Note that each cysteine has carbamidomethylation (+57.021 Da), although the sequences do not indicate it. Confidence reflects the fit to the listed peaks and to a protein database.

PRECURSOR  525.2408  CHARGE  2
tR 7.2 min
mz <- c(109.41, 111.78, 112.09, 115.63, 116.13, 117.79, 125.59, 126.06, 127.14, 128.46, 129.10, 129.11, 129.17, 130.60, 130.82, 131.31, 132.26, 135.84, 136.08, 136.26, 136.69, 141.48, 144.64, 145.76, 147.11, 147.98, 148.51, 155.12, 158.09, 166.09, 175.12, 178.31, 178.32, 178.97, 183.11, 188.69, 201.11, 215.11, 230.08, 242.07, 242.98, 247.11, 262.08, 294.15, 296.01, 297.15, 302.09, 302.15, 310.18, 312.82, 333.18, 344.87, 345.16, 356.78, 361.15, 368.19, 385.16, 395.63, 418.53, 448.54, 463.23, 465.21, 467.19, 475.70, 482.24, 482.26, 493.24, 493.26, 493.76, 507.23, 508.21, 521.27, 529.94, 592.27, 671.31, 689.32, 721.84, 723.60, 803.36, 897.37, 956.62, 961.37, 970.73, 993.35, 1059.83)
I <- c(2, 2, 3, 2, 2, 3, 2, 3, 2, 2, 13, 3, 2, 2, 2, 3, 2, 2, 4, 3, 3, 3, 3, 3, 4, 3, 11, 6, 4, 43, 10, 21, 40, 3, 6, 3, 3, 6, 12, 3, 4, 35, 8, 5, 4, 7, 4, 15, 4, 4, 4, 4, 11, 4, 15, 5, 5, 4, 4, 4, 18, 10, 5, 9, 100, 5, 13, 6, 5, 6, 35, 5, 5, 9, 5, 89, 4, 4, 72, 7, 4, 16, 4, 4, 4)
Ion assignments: R-17 immonium (112.09) | y1-17 (158.09) | y1 (175.12) | b2-64 (183.11) | b2 (247.11) | b3-64 (297.15) | y7^2+ (345.16) | b3 (361.15) | y5 (463.23) | y9-17^2+ (467.19) | y9^2+ (475.70) | parent-64^2+ (493.24) | y6 (592.27) | y7-18 (671.31) | y7 (689.32) | y8 (803.36)
What it could be:
  VM[Oxidation]NPEGGSSR: high, 95%
Theoretical neutral mass: 1048.4608 Da; Mass error: +6.0 ppm; Precursor neutral mass: 1048.467 Da; Residues whose order the peaks leave open: G6-S9

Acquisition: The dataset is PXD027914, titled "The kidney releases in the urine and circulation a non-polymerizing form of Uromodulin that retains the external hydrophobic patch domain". The sample: organism: Homo sapiens; method: Orbitrap Fusion Lumos, trypsin digest, EThcD. The protein sample was treated with trypsin for digestion. The fragmentation method was HCD.